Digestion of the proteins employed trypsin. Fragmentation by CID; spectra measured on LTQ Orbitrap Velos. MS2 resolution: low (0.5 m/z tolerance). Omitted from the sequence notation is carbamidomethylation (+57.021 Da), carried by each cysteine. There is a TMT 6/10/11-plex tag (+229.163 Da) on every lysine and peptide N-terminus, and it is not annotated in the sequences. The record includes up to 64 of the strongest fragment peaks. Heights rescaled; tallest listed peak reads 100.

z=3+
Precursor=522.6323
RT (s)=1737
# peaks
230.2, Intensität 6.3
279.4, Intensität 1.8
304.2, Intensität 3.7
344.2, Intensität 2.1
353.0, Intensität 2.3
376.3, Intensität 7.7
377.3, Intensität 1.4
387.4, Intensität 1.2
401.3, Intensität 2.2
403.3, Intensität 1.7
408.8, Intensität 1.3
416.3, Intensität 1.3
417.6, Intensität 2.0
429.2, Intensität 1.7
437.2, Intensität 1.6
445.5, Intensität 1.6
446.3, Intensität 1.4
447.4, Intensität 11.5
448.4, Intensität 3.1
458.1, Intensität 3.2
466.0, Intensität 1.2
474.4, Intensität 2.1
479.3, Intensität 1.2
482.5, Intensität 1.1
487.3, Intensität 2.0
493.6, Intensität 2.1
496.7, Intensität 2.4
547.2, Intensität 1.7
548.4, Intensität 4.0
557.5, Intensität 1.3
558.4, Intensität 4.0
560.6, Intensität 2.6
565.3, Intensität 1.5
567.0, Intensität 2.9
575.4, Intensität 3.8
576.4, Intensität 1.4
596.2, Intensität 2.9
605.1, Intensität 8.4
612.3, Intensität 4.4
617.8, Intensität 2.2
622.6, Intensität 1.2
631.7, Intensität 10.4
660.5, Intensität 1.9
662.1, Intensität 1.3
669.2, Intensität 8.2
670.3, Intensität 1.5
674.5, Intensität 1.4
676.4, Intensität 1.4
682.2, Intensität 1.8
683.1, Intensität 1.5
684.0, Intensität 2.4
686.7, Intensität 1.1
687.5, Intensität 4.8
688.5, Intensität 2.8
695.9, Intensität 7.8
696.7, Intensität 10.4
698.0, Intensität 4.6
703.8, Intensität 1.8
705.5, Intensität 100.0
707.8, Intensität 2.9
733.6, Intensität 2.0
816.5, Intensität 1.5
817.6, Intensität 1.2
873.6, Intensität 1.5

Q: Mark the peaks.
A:
* 376.3 = y1
* 447.4 = y2
* 575.4 = y3
* 733.6 = y5
* 344.2 = b1
* 401.3 = b2
* 548.4 = b3
* 353.0 = b4²⁺
* 560.6 = b8²⁺
* 558.4 = y3-NH3
* 687.5 = b4-NH3
* 377.3 = y1 M+1
* 448.4 = y2 M+1
* 576.4 = y3 M+1

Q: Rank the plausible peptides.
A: NGFREGTQAK
Est. probability: 0.99

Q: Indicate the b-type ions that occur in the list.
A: b1, b2, b3, b4 and b8.

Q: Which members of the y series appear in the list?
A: y1, y2, y3 and y5.